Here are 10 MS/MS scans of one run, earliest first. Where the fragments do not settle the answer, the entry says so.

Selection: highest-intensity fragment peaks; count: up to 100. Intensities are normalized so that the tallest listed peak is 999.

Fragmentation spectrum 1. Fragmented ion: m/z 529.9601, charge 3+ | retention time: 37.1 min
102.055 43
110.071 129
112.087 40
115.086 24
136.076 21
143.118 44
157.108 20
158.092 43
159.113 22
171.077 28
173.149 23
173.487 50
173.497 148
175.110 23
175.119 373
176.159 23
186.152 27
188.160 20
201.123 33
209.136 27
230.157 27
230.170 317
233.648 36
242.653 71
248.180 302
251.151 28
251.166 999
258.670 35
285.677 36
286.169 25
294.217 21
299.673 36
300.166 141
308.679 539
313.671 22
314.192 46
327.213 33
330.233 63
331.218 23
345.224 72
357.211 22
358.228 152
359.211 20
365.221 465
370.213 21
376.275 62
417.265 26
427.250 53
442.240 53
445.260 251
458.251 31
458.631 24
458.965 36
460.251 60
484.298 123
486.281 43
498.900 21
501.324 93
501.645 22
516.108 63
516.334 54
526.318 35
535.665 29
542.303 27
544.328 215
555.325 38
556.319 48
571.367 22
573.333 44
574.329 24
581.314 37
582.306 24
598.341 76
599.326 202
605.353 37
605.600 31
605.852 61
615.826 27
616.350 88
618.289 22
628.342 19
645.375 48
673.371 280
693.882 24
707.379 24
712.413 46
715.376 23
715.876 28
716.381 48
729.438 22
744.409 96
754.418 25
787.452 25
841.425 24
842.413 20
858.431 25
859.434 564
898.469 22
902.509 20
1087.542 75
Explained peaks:
175.119 y1 +R
331.218 y2 +R
501.324 y4 +GL
251.166 y4++
616.350 y5 +N(+0.98)
308.679 y5++
729.438 y6 +I
365.221 y6++
458.251 y8++ +AD
615.826 y11++ +SVE
358.228 b1 +(+229.16)-Q
445.260 b2 +S
544.328 b3 +V
673.371 b4 +E
744.409 b5 +A
859.434 b6 +D
1087.542 b8 +IN(+0.98)
707.379 b11++ +GLR
157.108 y1-H2O
158.092 y1-NH3
314.192 y2-NH3
484.298 y4-NH3
242.653 y4-NH3++
599.326 y5-NH3
300.166 y5-NH3++
712.413 y6-NH3
898.469 y8-NH3
427.250 b2-H2O
526.318 b3-H2O
841.425 b6-H2O
842.413 b6-NH3
330.233 a1
417.265 a2
516.334 a3
645.375 a4
327.213 internal GLR
442.240 internal N(+0.98)GLR
102.055 E immonium
112.087 R-NH3 immonium
230.170 whole tag
Top candidate: (+229.16)-QSVEADIN(+0.98)GLRR (99%)
Modified residues: a TMT 6/10/11-plex tag on the N-terminus and deamidation on N8 | Bond coverage: 10 of 11

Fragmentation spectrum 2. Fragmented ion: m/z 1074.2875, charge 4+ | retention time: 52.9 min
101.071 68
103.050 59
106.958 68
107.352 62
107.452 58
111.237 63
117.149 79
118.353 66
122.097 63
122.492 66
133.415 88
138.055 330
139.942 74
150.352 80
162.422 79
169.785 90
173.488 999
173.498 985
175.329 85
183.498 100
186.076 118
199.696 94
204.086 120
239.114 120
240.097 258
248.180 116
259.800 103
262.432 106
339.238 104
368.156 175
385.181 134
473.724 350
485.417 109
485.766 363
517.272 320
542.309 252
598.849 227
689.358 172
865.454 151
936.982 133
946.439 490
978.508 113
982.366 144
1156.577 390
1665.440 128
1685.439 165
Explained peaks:
517.272 y5
689.358 y7 +AT
946.439 y9 +PC(+57.02)
473.724 y9++
1156.577 y11 +PL
485.766 b6++
542.309 b7++ +L
598.849 b8++ +L
385.181 internal QQQ
101.071 Q immonium
Top candidate: (+229.16)-RAQQEQLLM(+15.99)QQQQQQQQQQQQQQPLPC(+57.02)ATPASSR at M+2 (55%) or something else (45%)

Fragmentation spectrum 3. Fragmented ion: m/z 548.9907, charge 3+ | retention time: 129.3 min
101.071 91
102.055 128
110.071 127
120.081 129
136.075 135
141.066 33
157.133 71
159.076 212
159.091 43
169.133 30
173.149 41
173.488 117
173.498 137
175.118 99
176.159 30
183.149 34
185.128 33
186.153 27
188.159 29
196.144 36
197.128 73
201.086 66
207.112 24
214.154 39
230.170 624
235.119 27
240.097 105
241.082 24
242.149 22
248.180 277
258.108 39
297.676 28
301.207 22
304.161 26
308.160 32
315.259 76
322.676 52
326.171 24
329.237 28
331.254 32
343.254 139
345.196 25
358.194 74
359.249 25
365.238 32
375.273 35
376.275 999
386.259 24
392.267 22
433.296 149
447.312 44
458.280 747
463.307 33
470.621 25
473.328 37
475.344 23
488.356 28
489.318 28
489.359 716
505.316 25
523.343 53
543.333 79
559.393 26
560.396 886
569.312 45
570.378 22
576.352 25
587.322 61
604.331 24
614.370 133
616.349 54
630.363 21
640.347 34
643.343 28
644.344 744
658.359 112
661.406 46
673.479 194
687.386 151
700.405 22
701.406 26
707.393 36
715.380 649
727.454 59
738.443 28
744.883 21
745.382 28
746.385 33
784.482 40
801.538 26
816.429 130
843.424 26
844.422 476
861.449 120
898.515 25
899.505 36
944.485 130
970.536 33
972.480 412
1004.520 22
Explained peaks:
376.275 y1 +K(+229.16)
489.359 y2 +L
560.396 y3 +A
673.479 y4 +L
801.538 y5 +Q
343.254 b1 +(+229.16)-L
458.280 b2 +D
644.344 b3 +E(+57.02)
715.380 b4 +A
844.422 b5 +E
972.480 b6 +Q
359.249 y1-NH3
643.343 y9-NH3++
315.259 a1
616.349 a3
687.386 a4
816.429 a5
944.485 a6
157.133 internal LA-CO
185.128 internal LA
201.086 internal AE
214.154 internal QL-CO
240.097 internal E(+57.02)A-H2O
242.149 internal QL
258.108 internal E(+57.02)A
101.071 Q immonium
102.055 E immonium
230.170 whole tag
Top candidate: (+229.16)-LDE(+57.02)AEQLALK(+229.16) (35%) or (+229.16)-LDE(+57.02)AEQIALK(+229.16) (35%) or something else (30%)

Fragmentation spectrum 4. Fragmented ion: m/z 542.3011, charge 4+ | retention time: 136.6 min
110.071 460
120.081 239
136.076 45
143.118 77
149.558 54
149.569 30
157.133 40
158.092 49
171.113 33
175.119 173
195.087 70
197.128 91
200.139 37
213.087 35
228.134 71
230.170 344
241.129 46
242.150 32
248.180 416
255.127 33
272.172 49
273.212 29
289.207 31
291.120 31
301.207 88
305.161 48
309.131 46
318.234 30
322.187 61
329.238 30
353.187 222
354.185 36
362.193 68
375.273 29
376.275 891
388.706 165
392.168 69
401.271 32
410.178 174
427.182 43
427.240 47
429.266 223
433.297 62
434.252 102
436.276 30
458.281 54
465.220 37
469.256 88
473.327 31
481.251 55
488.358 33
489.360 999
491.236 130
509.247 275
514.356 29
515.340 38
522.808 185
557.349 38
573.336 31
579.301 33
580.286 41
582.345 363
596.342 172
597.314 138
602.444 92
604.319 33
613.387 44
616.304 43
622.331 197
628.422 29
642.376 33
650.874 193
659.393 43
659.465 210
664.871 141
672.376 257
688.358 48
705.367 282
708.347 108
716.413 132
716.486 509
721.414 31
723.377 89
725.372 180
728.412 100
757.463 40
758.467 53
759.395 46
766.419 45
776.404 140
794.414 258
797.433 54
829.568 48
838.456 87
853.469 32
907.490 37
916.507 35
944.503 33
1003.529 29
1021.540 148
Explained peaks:
376.275 y1 +K(+229.16)
433.297 y2 +G
659.393 y4 +PE
716.413 y5 +G
853.469 y6 +H
427.240 y6++
458.281 b2 +(+229.16)-ID
557.349 b3 +V
672.376 b4 +D
688.358 y11-NH3++
110.071 H immonium
230.170 whole tag
Top candidate: (+229.16)-IDVDVPDVDIHGPEGK(+229.16) at M+3 (99%)
Modified residues: a TMT 6/10/11-plex tag on the N-terminus and a TMT 6/10/11-plex tag on K16 | Bond coverage: 8 of 15

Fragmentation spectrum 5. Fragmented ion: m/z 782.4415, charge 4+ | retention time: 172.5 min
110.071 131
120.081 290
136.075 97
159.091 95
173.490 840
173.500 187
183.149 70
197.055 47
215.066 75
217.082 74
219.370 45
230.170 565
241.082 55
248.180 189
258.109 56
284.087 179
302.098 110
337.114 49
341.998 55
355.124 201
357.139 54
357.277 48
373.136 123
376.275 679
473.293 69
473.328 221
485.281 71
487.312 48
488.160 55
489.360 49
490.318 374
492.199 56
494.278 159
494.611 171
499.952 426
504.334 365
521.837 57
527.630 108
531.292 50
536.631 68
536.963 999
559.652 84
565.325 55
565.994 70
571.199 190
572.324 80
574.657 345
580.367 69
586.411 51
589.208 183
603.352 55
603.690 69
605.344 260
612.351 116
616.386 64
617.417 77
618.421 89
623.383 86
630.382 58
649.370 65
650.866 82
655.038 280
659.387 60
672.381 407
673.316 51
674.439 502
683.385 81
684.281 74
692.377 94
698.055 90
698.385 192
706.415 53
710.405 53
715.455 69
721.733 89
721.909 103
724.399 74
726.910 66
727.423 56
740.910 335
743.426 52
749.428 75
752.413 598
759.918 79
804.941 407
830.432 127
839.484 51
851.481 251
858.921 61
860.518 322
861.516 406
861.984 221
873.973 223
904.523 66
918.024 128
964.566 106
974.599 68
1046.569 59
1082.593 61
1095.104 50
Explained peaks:
376.275 y1 +K(+229.16)
490.318 y2 +N
605.344 y3 +D
752.413 y4 +F
851.481 y5 +V
964.566 y6 +L
572.324 b3 +(+229.16)-NID
521.837 b5++ +K(+229.16)L
672.381 b8++ +EGD
740.910 b9++ +H
494.278 b9+++
804.941 b10++ +Q
536.963 b10+++
574.657 b11+++ +L
918.024 b12++ +I
612.351 b12+++
655.038 b13+++ +Q
1046.569 b14++ +E
698.055 b14+++
721.733 b15+++ +A
473.293 y2-NH3
284.087 internal EGD-H2O
302.098 internal EGD
110.071 H immonium
120.081 F immonium
230.170 whole tag
494.611 b9+++ iso1
698.385 b14+++ iso1
Top candidate: (+229.16)-NIDK(+229.16)LEGDHQLIQEALVFDNK(+229.16) (99%)
Modified residues: a TMT 6/10/11-plex tag on the N-terminus, a TMT 6/10/11-plex tag on K4 and a TMT 6/10/11-plex tag on K21 | Bond coverage: 15 of 20

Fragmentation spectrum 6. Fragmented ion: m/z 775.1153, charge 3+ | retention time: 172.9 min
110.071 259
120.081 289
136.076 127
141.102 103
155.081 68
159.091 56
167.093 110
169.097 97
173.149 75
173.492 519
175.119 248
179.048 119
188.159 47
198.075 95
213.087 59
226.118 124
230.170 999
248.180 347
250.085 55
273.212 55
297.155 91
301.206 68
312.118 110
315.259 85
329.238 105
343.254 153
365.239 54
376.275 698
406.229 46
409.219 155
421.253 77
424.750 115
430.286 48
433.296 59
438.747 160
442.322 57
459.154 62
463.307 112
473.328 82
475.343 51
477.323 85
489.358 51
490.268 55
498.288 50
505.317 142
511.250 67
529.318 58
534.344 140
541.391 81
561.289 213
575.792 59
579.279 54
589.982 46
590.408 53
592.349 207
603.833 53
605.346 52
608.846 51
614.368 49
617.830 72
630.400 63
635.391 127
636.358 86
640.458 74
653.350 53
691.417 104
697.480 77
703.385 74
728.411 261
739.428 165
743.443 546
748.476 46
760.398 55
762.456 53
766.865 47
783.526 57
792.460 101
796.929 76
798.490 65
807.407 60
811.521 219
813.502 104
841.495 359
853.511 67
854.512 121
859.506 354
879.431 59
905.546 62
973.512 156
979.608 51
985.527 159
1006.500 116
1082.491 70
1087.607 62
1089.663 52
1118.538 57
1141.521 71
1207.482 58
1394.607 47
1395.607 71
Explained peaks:
376.275 y1 +K(+229.16)
505.317 y2 +E
592.349 y3 +S
691.417 y4 +V
762.456 y5 +A
859.506 y6 +P
1087.607 y8 +DL
614.368 b3 +(+229.16)-K(+100.02)GV
728.411 b4 +N
841.495 b5 +L
421.253 b5++
498.288 b7++ +PG
430.286 a1
813.502 a5
230.170 whole tag
Top candidate: (+229.16)-K(+100.02)GVNLPGAAVDLPAVSEK(+229.16) (90%)
Modified residues: a TMT 6/10/11-plex tag on the N-terminus, succinylation on K1 and a TMT 6/10/11-plex tag on K18 | Bond coverage: 11 of 17

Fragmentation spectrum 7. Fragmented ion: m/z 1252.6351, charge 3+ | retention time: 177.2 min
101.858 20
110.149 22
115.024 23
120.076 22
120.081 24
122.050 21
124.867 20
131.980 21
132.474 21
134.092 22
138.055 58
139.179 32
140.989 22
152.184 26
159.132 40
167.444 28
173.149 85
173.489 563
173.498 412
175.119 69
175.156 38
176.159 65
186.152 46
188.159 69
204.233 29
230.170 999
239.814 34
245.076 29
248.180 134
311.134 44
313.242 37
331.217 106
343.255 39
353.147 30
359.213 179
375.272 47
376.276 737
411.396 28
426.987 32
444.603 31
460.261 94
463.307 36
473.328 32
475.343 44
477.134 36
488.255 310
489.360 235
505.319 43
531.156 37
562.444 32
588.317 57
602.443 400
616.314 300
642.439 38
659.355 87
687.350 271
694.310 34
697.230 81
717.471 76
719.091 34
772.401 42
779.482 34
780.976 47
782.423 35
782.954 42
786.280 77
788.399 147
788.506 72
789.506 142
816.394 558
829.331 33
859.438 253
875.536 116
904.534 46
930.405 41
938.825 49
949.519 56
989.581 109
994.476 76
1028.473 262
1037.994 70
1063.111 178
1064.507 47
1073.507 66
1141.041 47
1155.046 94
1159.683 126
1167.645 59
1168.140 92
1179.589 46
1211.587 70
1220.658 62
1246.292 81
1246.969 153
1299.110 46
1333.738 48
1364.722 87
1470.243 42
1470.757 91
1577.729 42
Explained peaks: nothing assigned
Top candidate: not identified

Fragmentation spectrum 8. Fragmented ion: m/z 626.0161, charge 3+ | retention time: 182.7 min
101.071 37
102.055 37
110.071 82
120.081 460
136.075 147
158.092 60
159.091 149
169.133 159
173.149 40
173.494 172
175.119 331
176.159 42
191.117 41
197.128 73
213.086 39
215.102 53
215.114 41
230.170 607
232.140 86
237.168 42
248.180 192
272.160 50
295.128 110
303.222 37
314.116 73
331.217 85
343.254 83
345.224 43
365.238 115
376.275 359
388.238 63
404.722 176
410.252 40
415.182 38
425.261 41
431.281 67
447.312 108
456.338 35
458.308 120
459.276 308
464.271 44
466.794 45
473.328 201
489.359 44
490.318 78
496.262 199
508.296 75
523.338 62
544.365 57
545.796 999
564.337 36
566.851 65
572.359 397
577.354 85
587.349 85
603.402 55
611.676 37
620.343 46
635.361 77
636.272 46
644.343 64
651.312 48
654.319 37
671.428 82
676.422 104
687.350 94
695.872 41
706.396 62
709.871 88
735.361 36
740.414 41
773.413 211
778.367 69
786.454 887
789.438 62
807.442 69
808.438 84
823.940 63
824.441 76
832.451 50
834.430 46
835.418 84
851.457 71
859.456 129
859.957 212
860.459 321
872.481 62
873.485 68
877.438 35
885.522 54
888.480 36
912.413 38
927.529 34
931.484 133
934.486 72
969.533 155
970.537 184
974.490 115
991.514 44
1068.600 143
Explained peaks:
175.119 y1 +R
232.140 y2 +G
345.224 y3 +L
458.308 y4 +L
587.349 y5 +E
991.514 y9
496.262 y9++
545.796 y10++ +V
773.413 y15++
331.217 b1 +(+229.16)-T
388.238 b2 +G
459.276 b3 +A
572.359 b4 +I
671.428 b5 +V
786.454 b6 +D
885.522 b7 +V
158.092 y1-NH3
215.114 y2-NH3
778.367 y7-NH3
877.438 y8-NH3
974.490 y9-NH3
303.222 a1
431.281 a3
544.365 a4
620.343 parent-NH3+++
102.055 E immonium
230.170 whole tag
Top candidate: (+229.16)-TGAIVDVPVGEELLGR and a sodium ion in place of a proton (+21.982 Da), position not fixed by the fragments (90%)

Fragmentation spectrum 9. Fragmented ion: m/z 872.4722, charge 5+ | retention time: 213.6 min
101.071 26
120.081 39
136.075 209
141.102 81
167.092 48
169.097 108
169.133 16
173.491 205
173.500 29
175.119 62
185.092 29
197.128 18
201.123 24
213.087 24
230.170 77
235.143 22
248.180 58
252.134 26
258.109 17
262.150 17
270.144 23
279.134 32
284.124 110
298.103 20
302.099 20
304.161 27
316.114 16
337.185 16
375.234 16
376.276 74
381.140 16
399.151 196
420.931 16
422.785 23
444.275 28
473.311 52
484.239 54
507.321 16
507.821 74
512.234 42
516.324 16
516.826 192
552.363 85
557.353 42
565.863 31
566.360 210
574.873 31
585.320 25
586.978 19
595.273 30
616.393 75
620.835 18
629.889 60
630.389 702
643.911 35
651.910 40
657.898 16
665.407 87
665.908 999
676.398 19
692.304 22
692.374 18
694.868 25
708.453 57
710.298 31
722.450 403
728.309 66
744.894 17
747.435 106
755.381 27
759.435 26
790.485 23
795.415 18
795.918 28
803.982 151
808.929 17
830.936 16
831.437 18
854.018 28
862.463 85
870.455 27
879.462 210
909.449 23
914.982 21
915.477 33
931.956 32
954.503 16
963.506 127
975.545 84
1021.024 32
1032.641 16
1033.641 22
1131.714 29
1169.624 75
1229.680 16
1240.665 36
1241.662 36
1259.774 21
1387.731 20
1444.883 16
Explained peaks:
175.119 y1 +R
262.150 y2 +S
375.234 y3 +L
676.398 y6 +TTV
747.435 y7 +A
862.463 y8 +D
975.545 y9 +L
1169.624 y10 +H(+57.02)
585.320 y10++
1240.665 y11 +A
620.835 y11++
1387.731 y12 +F
744.894 y13++ +T
795.415 y14++ +T
830.936 y15++ +A
879.462 y16++ +P
914.982 y17++ +A
963.506 y18++ +P
1021.024 y19++ +D
422.785 b4++
473.311 b5++ +T
1032.641 b6 +S
516.826 b6++
1131.714 b7 +V
566.360 b7++
1259.774 b8 +Q
630.389 b8++
665.908 b9++ +A
722.450 b10++ +I
803.982 b11++ +Y
870.455 y16-H2O++
954.503 y18-H2O++
507.821 b6-H2O++
557.353 b7-H2O++
141.102 internal PA-CO
169.097 internal PA
169.133 internal VP-CO
185.092 internal DP-CO
197.128 internal VP
201.123 internal SI
213.087 internal DP
252.134 internal PAT-H2O
270.144 internal PAT
284.124 internal PAD
302.099 internal ADD
337.185 internal PAPA
399.151 internal PADD
512.234 internal PADDL
101.071 Q immonium
120.081 F immonium
136.075 Y immonium
230.170 whole tag
795.918 y14++ iso1
831.437 y15++ iso1
915.477 y17++ iso1
1241.662 y11 iso1
Top candidate: (+229.16)-K(+229.16)GSITSVQAIYVPADDLTDPAPATTFAH(+57.02)LDATTVLSR (90%)
Modified residues: a TMT 6/10/11-plex tag on the N-terminus, a TMT 6/10/11-plex tag on K1 and carbamidomethylation on H28 | Bond coverage: 25 of 36

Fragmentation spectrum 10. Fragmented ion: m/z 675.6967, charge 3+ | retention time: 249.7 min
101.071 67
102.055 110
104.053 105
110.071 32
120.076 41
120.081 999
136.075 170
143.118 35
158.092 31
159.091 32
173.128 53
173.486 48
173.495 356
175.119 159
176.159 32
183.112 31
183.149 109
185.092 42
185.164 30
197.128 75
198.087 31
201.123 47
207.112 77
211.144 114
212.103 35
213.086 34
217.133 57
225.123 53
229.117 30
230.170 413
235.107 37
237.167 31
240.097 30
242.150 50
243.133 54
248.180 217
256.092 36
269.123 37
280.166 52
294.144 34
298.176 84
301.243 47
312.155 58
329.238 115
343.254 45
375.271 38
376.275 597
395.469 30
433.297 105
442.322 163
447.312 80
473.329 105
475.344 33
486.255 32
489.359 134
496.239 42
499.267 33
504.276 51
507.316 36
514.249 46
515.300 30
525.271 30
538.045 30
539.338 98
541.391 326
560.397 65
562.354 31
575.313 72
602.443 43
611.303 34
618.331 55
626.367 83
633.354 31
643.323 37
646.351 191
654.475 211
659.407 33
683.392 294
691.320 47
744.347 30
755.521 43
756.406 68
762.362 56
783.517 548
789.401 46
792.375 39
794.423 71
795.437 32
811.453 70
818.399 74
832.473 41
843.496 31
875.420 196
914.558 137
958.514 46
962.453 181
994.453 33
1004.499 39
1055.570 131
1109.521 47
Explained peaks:
175.119 y1 +R
504.276 y4 +SLE
575.313 y5 +A
646.351 y6 +A
818.399 y8 +GD
875.420 y9 +G
962.453 y10 +S
1109.521 y11 +F
329.238 b1 +(+229.16)-V
442.322 b2 +L
541.391 b3 +V
654.475 b4 +L
783.517 b5 +E
914.558 b6 +M
158.092 y1-NH3
744.347 y7-NH3
301.243 a1
755.521 a5
102.055 E immonium
104.053 M immonium
120.081 F immonium
230.170 whole tag
Top candidate: (+229.16)-VLVLEMFSGGDAASLER at M+2 (99%)
Modified residues: a TMT 6/10/11-plex tag on the N-terminus | Bond coverage: 13 of 16

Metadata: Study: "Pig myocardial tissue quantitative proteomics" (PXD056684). Organism: Sus scrofa domesticus. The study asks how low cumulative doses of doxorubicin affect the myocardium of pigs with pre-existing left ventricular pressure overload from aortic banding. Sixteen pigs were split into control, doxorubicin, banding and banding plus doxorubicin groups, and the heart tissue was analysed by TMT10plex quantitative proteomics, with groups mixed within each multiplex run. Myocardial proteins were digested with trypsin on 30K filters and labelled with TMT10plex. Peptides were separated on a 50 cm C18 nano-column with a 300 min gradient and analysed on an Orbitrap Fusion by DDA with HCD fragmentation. Experimental condition: strain: Large White; material: myocardial tissue. Protease for the digest: trypsin. Acquisition: HCD on Orbitrap Fusion.